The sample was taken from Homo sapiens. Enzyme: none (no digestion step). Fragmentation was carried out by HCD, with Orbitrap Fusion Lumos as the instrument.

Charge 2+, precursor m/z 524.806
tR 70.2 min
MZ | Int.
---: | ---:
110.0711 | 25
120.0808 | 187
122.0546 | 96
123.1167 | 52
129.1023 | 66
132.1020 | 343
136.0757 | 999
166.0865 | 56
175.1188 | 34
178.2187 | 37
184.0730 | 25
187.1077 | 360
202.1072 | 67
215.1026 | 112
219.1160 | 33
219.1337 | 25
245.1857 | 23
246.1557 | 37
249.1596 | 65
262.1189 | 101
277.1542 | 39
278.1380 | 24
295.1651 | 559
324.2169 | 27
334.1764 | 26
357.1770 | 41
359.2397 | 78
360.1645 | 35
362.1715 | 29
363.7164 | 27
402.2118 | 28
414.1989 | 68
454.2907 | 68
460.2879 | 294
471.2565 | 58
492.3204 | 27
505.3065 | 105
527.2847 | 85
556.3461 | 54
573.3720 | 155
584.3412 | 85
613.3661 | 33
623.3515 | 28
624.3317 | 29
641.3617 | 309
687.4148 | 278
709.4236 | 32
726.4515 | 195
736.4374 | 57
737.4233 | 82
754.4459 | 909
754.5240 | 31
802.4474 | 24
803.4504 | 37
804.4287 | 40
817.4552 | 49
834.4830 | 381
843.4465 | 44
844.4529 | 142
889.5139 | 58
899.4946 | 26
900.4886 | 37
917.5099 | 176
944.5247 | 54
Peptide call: KVNEIGIYL, probability 99%
Mods: none; Molecular formula: C49H81N11O14; Calculated mass: 1047.5964 Da; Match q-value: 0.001; From protein: Ectonucleoside triphosphate diphosphohydrolase 1 (ENTPD1, P49961); Taxon: Homo sapiens; Measured neutral mass: 1047.597 Da; Order not fixed by the main ion series: K1-E4
Peaks accounted for:
| m/z | ion |
|---|---|
| 132.1020 | y1 |
| 136.0757 | immonium Y |
| 277.1542 | y2-H2O |
| 295.1651 | y2 |
| 334.1764 | internal-GIY |
| 357.1770 | internal-NEI |
| 414.1989 | internal-NEIG |
| 471.2565 | b4 |
| 556.3461 | a5 |
| 584.3412 | b5 |
| 613.3661 | a6 |
| 623.3515 | b6-H2O |
| 624.3317 | b6-NH3 |
| 641.3617 | b6 |
| 726.4515 | a7 |
| 736.4374 | b7-H2O |
| 737.4233 | b7-NH3 |
| 754.4459 | b7 |
| 889.5139 | a8 |
| 899.4946 | b8-H2O |
| 900.4886 | b8-NH3 |
| 917.5099 | b8 |